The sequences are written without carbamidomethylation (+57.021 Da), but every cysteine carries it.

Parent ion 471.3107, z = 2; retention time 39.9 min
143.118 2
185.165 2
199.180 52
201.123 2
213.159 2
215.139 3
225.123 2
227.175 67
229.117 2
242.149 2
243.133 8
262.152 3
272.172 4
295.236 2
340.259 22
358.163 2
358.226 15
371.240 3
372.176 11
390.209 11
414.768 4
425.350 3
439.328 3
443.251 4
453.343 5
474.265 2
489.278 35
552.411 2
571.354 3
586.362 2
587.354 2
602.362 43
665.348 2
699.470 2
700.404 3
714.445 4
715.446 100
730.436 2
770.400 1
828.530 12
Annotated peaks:
262.152,y2
390.209,y3
489.278,y4
602.362,y5
715.446,y6
358.226,y6 2+
828.530,y7
414.768,y7 2+
227.175,b2
340.259,b3
453.343,b4
552.411,b5
199.180,a2
425.350,a4
185.165,int(LV-CO)
213.159,int(LV)
439.328,int(LLLV)
Candidates, best first:
1. ILLLVQSR - 0.99
Elemental formula: C43H80N12O11
Calculated mass: 940.6070 Da
Share of listed intensity explained: 85%
Bonds covered: 6 of 7
Observed mass: 940.607 Da
Residues the ladder does not order: S7-R8

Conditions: Sample conditions: run type: standard. Note that fragmentation was by HCD. Origin: chemical peptide synthesis.